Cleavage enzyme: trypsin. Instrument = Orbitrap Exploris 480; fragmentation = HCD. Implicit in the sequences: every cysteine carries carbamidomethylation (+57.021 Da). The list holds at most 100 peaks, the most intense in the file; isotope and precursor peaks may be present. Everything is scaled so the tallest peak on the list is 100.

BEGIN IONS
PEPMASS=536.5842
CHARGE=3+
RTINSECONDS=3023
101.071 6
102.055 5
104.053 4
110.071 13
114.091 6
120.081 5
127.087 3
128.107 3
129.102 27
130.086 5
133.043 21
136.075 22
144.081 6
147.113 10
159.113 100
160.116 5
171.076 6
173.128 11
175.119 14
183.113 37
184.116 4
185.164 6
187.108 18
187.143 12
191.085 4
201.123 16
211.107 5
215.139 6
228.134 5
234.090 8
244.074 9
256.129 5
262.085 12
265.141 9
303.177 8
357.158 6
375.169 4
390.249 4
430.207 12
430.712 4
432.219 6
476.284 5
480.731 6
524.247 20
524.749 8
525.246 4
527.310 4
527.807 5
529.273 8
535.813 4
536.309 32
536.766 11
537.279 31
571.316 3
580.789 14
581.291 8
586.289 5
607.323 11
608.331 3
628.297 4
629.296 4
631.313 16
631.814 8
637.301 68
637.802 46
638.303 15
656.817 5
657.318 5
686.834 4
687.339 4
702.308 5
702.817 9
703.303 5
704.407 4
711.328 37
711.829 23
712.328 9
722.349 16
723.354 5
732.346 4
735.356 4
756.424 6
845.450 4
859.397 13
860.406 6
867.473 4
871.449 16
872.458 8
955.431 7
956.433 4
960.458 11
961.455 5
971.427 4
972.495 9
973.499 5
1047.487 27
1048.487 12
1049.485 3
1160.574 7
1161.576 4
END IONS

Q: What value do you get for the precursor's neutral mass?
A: Computed: 1606.731 Da. Method: (m/z − 1.00728) × 3.

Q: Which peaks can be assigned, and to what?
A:
  159.113 a_2
  711.328 y_12(2+)
  1047.487 y_9
  711.829 y_12(2+) iso1
  133.043 Imm-C(cam)
  524.247 y_9(2+)
  187.108 b_2
  722.349 y_6
  631.313 y_11(2+)
  580.789 y_10(2+)
  175.119 y_1
  110.071 Imm-H
  1048.487 y_9 iso1
  430.207 y_7(2+)
  607.323 y_5
  960.458 y_8
  712.328 y_12(2+) iso2
  702.817 y_12-17(2+)
  631.814 y_11(2+) iso1
  524.749 y_9(2+) iso1
  581.291 y_10(2+) iso1
  1160.574 y_10
  357.158 int(CTI-18)
  480.731 y_8(2+)
  160.116 a_2 iso1
  723.354 y_6 iso1
  961.455 y_8 iso1
  476.284 y_4
  104.053 Imm-M
  430.712 y_7(2+) iso1
  1161.576 y_10 iso1
  375.169 int(CTI)
  1049.485 y_9 iso2
  608.331 y_5 iso1

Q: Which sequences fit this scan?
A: SVCTISTHDMSTLR (confidence 0.90)

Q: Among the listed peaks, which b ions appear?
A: b2.

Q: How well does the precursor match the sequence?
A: Against the calculated m/z of 536.5887, the error is -8.4 ppm.